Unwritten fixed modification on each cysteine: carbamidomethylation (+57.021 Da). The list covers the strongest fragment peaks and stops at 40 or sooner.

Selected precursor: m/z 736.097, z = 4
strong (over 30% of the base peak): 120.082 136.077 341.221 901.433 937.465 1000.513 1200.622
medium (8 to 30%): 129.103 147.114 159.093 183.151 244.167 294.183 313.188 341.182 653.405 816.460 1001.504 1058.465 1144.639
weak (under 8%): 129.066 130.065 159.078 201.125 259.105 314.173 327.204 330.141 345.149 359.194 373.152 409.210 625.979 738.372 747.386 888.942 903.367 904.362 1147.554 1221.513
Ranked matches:
1) AGTDWEGGFFPLTMHFSEDYPSKPPK	0.90
PTMs: none | Monoisotopic mass: 2940.3429 Da | Protein: SUMO-conjugating enzyme SCE1 (SCE1, Q42551) | Location: 50-75 | Precursor neutral mass: 2940.359 Da | Residues the ladder does not order: A1-G2, T3-F10, L12-F16, S17-D19, P21-K23
Peak labels:
ion	m/z
y1	147.114
y2	244.167
y3	341.221
y6	653.405
y6^2+	327.204
y7	816.460
y10	1147.554
y15^2+	888.942
y16^2+	937.465
b2	129.066
y1-H2O	129.103
b9-H2O	903.367
int GT	159.078
int PSK	313.188
int WEG	373.152
immonium F	120.082
immonium Y	136.077
immonium W	159.093

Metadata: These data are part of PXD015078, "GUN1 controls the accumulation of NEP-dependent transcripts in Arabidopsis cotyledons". Sample from Arabidopsis thaliana. The sample: strain: Col-0; genotype: wild type; material: seedlings (cotyledons); treatment: lincomycin; time: 6 days after sowing; extract: soluble protein fraction. The enzyme used for digestion was trypsin. Instrument for these spectra: Q Exactive.